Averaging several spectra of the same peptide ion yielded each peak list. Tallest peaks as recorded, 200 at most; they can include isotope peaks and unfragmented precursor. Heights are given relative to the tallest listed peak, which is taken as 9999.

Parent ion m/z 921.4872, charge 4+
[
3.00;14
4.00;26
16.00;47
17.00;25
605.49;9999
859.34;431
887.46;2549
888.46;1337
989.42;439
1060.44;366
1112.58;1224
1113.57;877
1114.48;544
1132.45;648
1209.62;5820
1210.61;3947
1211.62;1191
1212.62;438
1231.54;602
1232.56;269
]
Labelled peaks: 887.46 y8+, 1112.58 y10+ +PQ, 1209.62 y11+ +P, 605.49 y11++, 989.42 b9+, 1060.44 b10+ +A, 859.34 b8-NH3+, 888.46 y8+ isotope, 1113.57 y10+ isotope, 1210.61 y11+ isotope
Assignment: LFEDNAGEIAAVFLEPVVGNAGFIPPQPGFLNALR - 60%; alternatively anything else - 40%

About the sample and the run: Sample organism: Zea mays. Peptide fragmentation: HCD. Fragment masses are of low resolution, good to about 0.5 m/z.